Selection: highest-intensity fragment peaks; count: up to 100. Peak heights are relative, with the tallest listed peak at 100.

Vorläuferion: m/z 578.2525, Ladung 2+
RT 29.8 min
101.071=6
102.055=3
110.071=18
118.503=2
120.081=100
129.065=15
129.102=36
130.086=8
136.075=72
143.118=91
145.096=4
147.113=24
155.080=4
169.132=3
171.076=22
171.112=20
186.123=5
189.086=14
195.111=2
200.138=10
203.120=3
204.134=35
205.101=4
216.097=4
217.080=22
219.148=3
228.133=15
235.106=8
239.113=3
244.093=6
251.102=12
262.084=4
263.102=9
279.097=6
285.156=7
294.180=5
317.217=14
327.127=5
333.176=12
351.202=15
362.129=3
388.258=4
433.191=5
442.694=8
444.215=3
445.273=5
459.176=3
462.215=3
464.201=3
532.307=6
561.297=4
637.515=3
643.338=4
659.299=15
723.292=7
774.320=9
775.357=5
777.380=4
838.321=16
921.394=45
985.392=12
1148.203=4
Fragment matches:
102.055  Imm-E
120.081  Imm-F
129.102  y1-H2O
130.086  y1-NH3
143.118  a2
147.113  y1
171.112  b2
333.176  y3
444.215  y4-H2O
462.215  y4
659.299  y6-CH4SO
723.292  y6
774.320  y7-CH4SO
838.321  y7
921.394  y8-CH4SO
985.392  y8
Hits: {"AVFDNM(ox)EGEK": "98%"}
PTMs: oxidation on M6 | Elemental formula: C48H74N12O19S | Precursor mass error: -0.8 ppm | Bond coverage: 6 of 9 | Source protein: Pyruvate:ferredoxin (Flavodoxin) oxidoreductase (HMPREF9195_00206, A0AA87NRN2) | Observed mass: 1154.490 Da | Residues whose order the peaks leave open: A1-V2, N5-M6, G8-E9

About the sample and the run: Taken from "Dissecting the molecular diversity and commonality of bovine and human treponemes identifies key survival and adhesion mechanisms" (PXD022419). Experimental condition: material: cell pellet. Protein digestion was performed with trypsin. Instrument | Q Exactive.